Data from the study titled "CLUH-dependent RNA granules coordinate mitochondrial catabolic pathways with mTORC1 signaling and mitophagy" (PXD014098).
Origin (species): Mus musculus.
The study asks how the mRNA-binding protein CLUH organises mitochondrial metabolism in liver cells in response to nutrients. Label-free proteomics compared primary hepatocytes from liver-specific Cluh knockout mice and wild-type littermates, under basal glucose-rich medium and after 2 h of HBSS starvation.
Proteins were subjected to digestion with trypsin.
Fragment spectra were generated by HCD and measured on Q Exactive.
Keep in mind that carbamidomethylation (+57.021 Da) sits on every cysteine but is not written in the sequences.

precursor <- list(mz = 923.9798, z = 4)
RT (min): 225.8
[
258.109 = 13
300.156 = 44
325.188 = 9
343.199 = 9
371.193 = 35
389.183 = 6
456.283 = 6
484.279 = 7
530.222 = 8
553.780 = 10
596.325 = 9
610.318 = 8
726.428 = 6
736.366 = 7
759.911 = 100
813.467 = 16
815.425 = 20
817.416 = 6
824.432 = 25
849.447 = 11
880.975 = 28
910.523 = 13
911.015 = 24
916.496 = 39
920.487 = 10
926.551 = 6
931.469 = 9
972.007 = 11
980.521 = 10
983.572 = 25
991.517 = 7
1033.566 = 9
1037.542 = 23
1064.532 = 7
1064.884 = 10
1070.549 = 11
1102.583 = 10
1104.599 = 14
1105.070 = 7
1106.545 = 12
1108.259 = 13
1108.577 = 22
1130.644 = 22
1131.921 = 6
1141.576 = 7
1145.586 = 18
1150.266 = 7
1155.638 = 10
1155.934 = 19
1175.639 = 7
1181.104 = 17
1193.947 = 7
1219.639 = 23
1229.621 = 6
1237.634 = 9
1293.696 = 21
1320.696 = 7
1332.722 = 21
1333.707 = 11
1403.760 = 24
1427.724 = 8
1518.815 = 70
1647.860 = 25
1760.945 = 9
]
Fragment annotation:
726.43  y5
813.47  y6
926.55  y7
983.57  y8
1130.64  y9
1293.70  y10
1518.82  y12
759.91  y12++
1647.86  y13
824.43  y13++
1760.95  y14
880.98  y14++
916.50  y15++
980.52  y16++
1037.54  y17++
1145.59  y19++
1181.10  y20++
1237.63  y21++
1070.55  y27+++
1131.92  y29+++
1193.95  y31+++
300.16  b3
371.19  b4
484.28  b5
1106.55  b10
553.78  b10++
1219.64  b11
610.32  b11++
1332.72  b12
1403.76  b13
931.47  b17++
815.43  y13-H2O++
972.01  y16-NH3++
343.20  a4
456.28  a5
258.11  int. DAA
389.18  int. PQY
What it could be: {"LDAAIENIEHLLASENQAIEPQYFGLSYLFRK": "99%"}
Modifications: none; Formula: C169H258N42O51; Share of listed intensity explained: 73%; Bonds covered: 20 of 31; Source protein: Leucine-rich PPR motif-containing protein, mitochondrial (Lrpprc, Q6PB66); Species: Mus musculus; Order not fixed by the main ion series: D2-A3, E6-H10, S14-E15, P21-Q22, Y28-K32